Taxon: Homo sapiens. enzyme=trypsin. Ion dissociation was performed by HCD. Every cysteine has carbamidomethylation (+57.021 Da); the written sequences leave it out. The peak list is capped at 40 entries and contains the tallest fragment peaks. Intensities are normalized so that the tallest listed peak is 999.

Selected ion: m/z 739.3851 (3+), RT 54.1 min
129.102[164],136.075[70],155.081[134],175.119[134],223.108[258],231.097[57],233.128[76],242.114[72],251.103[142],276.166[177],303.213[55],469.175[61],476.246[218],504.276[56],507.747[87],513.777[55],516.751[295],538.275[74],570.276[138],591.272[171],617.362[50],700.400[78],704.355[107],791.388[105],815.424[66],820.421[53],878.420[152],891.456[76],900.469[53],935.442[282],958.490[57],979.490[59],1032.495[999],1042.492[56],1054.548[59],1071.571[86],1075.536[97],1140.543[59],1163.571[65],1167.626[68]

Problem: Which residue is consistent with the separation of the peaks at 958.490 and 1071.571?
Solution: Taking the difference yields 113.081, in agreement with leucine or isoleucine (L/I), residue mass 113.084.

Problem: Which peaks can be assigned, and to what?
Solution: 175.119 [y1], 276.166 [y2], 476.246 [y4], 591.272 [y5], 704.355 [y6], 791.388 [y7], 878.420 [y8], 935.442 [y9], 1032.495 [y10], 516.751 [y10^2], 815.424 [y15^2], 700.400 [b6], 958.490 [b8], 1071.571 [b9], 507.747 [y10-H2O^2], 1054.548 [b9-NH3], 1167.626 [b10-NH3], 155.081 [internal PG], 231.097 [internal TE], 242.114 [internal PGS]

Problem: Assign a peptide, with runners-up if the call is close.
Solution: (carb)-KTEGKIEELLPGSSIDAETR
Confidence in the match: 0.98

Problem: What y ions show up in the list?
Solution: y1, y2, y4, y5, y6, y7, y8, y9, y10 and y15.

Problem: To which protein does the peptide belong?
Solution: Serpin B9 (SERPINB9, P50453), residues 139 to 158.